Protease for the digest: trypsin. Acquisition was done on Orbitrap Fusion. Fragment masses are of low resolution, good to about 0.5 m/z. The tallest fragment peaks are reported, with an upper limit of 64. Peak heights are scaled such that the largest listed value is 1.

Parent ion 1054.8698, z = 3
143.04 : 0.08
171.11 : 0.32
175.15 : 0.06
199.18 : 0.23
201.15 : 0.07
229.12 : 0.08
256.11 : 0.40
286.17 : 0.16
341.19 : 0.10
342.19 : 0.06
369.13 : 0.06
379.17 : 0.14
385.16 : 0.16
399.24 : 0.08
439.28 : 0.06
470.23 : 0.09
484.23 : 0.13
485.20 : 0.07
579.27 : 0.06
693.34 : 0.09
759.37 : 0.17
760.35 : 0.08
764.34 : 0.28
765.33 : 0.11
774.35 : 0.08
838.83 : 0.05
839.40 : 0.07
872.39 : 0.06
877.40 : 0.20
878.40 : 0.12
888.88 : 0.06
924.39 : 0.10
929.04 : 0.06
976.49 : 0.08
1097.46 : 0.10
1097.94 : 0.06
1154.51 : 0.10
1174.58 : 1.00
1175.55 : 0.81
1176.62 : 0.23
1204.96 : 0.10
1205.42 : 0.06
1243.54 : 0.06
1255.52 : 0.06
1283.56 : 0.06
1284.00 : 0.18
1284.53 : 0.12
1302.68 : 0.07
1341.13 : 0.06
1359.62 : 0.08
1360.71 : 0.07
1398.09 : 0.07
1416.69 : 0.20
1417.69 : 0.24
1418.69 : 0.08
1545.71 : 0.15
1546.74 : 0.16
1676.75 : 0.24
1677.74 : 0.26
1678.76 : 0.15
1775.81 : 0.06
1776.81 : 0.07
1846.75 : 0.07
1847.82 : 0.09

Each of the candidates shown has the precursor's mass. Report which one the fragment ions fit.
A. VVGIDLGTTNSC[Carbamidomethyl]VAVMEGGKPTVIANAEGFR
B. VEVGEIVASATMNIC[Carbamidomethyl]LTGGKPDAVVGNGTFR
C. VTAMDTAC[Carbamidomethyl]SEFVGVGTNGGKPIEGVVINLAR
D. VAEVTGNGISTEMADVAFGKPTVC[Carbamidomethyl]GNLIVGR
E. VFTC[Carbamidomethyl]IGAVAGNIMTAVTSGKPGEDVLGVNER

Option A.

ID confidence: 0.99
Ions assigned:
| m/z | ion |
|---|---|
| 171.11 | a2 |
| 175.15 | y1 |
| 199.18 | b2 |
| 256.11 | b3 |
| 341.19 | a4 |
| 369.13 | b4 |
| 379.17 | y3 |
| 439.28 | y8²⁺ |
| 484.23 | b5 |
| 693.34 | y6 |
| 764.34 | y7 |
| 765.33 | y7 13C |
| 838.83 | y16²⁺ |
| 877.40 | y8 |
| 878.40 | y8 13C |
| 888.88 | y17²⁺ |
| 924.39 | y18²⁺ |
| 976.49 | y9 |
| 1097.46 | y21²⁺ |
| 1154.51 | y22²⁺ |
| 1174.58 | y11 |
| 1175.55 | y11 13C |
| 1204.96 | y23²⁺ |
| 1255.52 | y24²⁺ |
| 1302.68 | y12 |
| 1359.62 | y13 or a14 |
| 1398.09 | y27²⁺ |
| 1416.69 | y14 |
| 1545.71 | y15 |
| 1546.74 | y15 13C |
| 1676.75 | y16 |
| 1677.74 | y16 13C |
| 1775.81 | y17 |
| 1776.81 | y17 13C |